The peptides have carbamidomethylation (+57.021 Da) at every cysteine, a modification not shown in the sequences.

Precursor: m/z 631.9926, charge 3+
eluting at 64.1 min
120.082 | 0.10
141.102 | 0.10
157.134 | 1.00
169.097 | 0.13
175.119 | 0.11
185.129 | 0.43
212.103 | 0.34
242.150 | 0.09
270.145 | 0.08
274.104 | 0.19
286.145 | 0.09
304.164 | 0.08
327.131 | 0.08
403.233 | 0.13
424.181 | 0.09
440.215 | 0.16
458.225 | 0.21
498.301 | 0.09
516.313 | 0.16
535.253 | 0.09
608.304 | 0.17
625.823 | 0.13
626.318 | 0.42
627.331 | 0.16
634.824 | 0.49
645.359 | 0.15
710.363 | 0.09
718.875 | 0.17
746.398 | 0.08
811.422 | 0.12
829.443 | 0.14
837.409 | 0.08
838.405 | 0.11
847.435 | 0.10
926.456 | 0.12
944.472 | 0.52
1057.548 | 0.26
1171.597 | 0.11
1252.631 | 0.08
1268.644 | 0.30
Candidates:
1. ALGDTPAPNIDT(-18.01)TELVER, likely, 80%
2. ALGDTPAPNIDTT(-18.01)ELVER, unlikely, 5%
Matched peaks (first sequence): 141.102 = int PA-28 | 157.134 = a(2) | 169.097 = int PA | 175.119 = y(1) | 185.129 = b(2) | 212.103 = int PN | 242.150 = b(3) | 270.145 = int TPA | 274.104 = int GDT | 304.164 = y(2) | 403.233 = y(3) | 440.215 = b(5)-18 | 458.225 = b(5) | 498.301 = y(4)-18 | 516.313 = y(4) | 608.304 = b(7)-18 | 625.823 = y(11)-18^2+ | 626.318 = b(7) | 634.824 = y(11)^2+ | 645.359 = y(5) | 710.363 = y(13)-17^2+ | 718.875 = y(13)^2+ | 746.398 = y(6) | 811.422 = y(7)-18 | 829.443 = y(7) | 837.409 = b(9) | 926.456 = y(8)-18 | 944.472 = y(8) | 1057.548 = y(9) | 1171.597 = y(10) | 1268.644 = y(11)

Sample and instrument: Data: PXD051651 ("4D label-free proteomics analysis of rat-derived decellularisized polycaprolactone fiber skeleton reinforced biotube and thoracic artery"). The sample under study is from Rattus norvegicus. The study profiles the proteins in two decellularized rat-derived scaffolds to judge their capacity to induce vascular regeneration as vascular grafts. It compares a decellularized polycaprolactone fiber skeleton reinforced biotube with decellularized thoracic artery using label-free proteomics. Digestion was done with trypsin. Fragmentation: HCD; instrument: Orbitrap Fusion.